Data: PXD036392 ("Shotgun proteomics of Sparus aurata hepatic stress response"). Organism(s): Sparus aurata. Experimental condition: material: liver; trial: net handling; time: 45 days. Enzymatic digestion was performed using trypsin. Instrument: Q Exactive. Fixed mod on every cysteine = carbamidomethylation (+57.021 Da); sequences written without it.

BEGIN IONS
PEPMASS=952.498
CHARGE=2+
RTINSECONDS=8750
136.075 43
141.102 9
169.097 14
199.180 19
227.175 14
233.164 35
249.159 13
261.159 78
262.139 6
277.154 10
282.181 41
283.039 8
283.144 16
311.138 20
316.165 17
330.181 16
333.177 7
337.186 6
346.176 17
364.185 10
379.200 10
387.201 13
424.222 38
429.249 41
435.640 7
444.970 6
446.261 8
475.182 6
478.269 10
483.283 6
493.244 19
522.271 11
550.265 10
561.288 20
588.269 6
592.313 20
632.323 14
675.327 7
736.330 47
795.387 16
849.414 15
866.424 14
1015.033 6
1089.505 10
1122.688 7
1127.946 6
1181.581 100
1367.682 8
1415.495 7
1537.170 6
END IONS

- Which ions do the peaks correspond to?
  136.075 -> immonium Y; 141.102 -> int PA-CO; 169.097 -> int PA; 233.164 -> a2; 249.159 -> int YL-CO; 261.159 -> b2; 262.139 -> y2; 277.154 -> int YL; 283.144 -> int FY-CO; 311.138 -> int FY; 316.165 -> int PAF; 333.177 -> y3; 346.176 -> int YLS-H2O; 364.185 -> int YLS; 387.201 -> int PAFA; 424.222 -> b3; 446.261 -> y4; 550.265 -> int PAFAY; 561.288 -> y5; 632.323 -> y6; 795.387 -> y7; 866.424 -> y8; 1181.581 -> y11; 1367.682 -> y13

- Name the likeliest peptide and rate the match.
  1) LFYLSVPAFAYADIADK (high)

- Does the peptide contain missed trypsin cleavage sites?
  No site was missed.

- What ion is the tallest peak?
  m/z 1181.581 is labelled y11, which refers to the last 11 residues (PAFAYADIADK), charge 1+.

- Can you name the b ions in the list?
  b2 and b3.